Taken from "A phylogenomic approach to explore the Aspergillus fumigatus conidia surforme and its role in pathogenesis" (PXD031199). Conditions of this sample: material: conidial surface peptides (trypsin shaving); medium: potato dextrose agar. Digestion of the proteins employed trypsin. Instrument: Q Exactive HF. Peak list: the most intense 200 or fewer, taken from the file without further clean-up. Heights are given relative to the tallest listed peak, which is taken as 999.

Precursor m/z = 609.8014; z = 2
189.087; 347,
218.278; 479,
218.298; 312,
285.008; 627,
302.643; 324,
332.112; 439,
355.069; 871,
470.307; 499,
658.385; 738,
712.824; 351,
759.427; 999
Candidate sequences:
  TDDQTTSPVVR | 90%
Modifications: none
Theoretical neutral mass: 1217.5888 Da
Matched intensity: 50%
Backbone bonds with an ion: 4 of 10
Source protein: SMP-30/Gluconolactonase/LRE-like region domain-containing protein (AFUA_8G01980, Q4WBE2)
Location: 88-98
Order taken from the database: T1-D3, T6-S7, P8-R11
Annotated peaks:
| m/z | ion |
|---|---|
| 470.307 | y4 |
| 658.385 | y6 |
| 759.427 | y7 |
| 332.112 | b3 |
| 189.087 | a2 |